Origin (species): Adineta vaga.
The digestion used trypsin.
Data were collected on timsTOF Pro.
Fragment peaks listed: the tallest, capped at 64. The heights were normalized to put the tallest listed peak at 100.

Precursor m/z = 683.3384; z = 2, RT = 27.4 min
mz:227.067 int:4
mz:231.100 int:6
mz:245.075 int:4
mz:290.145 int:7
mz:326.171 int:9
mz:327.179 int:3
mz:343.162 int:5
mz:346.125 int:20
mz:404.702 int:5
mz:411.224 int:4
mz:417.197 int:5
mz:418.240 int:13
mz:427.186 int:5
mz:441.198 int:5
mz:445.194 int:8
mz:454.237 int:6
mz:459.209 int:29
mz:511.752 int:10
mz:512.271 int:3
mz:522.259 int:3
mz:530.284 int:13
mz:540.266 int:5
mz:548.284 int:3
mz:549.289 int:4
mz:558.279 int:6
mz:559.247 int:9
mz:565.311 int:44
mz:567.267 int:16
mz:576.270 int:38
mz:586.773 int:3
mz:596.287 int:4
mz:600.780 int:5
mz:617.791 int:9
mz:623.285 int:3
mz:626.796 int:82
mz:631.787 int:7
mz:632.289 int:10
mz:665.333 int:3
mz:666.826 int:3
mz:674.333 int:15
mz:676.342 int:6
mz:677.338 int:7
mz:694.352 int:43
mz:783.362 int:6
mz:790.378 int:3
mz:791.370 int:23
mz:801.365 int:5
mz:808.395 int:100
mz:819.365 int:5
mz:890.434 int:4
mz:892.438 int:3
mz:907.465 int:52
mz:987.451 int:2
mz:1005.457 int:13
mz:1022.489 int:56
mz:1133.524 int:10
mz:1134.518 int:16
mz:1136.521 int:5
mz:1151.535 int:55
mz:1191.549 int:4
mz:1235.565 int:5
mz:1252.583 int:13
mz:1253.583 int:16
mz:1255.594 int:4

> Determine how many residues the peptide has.
11 amino acid residues.

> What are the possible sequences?
LTEDVNEFKDR [99%]

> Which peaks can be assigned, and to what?
227.067	int(ED-H2O)
231.100	int(TE)
245.075	int(ED)
290.145	y2
326.171	b3-H2O
343.162	int(VNE)
346.125	int(TED)
404.702	y6^2
418.240	y3
441.198	b4-H2O
445.194	int(TEDV)
454.237	y7^2
459.209	b4
511.752	y8^2
530.284	a5
540.266	b5-H2O
548.284	y4-NH3
558.279	b5
565.311	y4
567.267	y9-H2O^2
576.270	y9^2
596.287	b10^2
617.791	y10-H2O^2
626.796	y10^2
674.333	precursor-H2O^2
676.342	y5-H2O
694.352	y5
783.362	b7-H2O
790.378	y6-H2O
791.370	y6-NH3
801.365	b7
808.395	y6
890.434	y7-NH3
907.465	y7
1005.457	y8-NH3
1022.489	y8
1133.524	y9-H2O
1134.518	y9-NH3
1151.535	y9
1191.549	b10
1235.565	y10-NH3
1252.583	y10
1253.583	y10 13C